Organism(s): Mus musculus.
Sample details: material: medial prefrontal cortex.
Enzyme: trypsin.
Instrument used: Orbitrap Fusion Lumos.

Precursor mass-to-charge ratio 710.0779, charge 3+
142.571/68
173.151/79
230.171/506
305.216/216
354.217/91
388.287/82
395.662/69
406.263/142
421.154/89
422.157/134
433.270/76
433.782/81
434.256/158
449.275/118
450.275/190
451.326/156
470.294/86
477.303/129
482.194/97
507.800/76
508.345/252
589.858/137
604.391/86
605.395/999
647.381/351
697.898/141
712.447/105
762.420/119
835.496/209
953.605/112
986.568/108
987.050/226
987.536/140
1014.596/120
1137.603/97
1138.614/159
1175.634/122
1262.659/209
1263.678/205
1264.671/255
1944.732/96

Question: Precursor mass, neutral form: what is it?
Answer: Computed: 2127.212 Da. Method: (m/z − 1.00728) × 3.

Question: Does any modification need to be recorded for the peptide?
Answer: Yes, the peptide has a TMTpro tag on the N-terminus, a TMTpro tag on K2 and a TMTpro tag on K11.

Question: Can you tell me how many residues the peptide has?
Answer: Length: 11 residues.

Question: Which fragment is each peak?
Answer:
ion	m/z
y1+ +K[TMTpro]	451.33
y2+ +G	508.35
y3+ +P	605.40
y5+ +TE	835.50
y8+ +PQD	1175.63
y9+ +S	1262.66
b1+ +[TMTpro]-E	434.26
b2++ +K[TMTpro]	433.78
b3+ +S	953.61
b3++	477.30
b5++ +PQ	589.86
b6++ +D	647.38
b7++ +T	697.90
b8++ +E	762.42
a1+	406.26
whole tag	305.22

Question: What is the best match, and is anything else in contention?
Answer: [TMTpro]-EK[TMTpro]SPQDTEPGK[TMTpro]
Match confidence: 0.99
Could also be: none close

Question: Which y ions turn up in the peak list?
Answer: y1, y2, y3, y5, y8 and y9.

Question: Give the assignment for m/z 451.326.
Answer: m/z 451.326 is identified as y1+, representing the last residue (K), charge 1+.

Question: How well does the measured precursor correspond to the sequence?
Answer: The error is +5.9 ppm relative to the theoretical m/z of 710.0737.

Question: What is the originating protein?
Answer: Prostate androgen-regulated mucin-like protein 1 homolog (Parm1, Q923D3), residues 209 to 219.